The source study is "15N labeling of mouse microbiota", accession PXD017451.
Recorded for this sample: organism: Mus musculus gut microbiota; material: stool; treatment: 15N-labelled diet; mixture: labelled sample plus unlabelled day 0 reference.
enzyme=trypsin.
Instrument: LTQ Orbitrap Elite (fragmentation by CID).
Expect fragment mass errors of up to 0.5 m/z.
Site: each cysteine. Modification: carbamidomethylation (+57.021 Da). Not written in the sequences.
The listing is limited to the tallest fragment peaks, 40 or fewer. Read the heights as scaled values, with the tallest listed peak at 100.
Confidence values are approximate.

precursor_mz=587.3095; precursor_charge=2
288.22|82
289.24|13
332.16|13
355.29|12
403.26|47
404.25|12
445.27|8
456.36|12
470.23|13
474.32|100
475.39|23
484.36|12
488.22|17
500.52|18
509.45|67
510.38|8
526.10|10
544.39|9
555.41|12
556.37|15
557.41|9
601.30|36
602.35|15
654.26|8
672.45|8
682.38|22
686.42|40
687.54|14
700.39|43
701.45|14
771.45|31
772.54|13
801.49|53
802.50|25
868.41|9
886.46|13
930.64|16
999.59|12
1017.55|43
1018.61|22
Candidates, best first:
  GVSEDIVADLR (confidence 0.99)
Mods: none; Theoretical neutral mass: 1172.6037 Da; Precursor error: +0.6 ppm; Share of listed intensity explained: 87%; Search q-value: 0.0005; Residues the ladder does not order: G1-V2
Matched peaks: 288.22 = y2, 403.26 = y3, 474.32 = y4, 686.42 = y6, 801.49 = y7, 930.64 = y8, 1017.55 = y9, 509.45 = y9(2+), 488.22 = b5, 601.30 = b6, 700.39 = b7, 771.45 = b8, 886.46 = b9, 999.59 = b10, 456.36 = y4-H2O, 556.37 = y5-NH3, 355.29 = b4-H2O, 470.23 = b5-H2O, 682.38 = b7-H2O, 868.41 = b9-H2O, 672.45 = a7, 404.25 = y3 13C, 475.39 = y4 13C, 602.35 = b6 13C, 687.54 = y6 13C, 701.45 = b7 13C, 772.54 = b8 13C, 802.50 = y7 13C, 1018.61 = y9 13C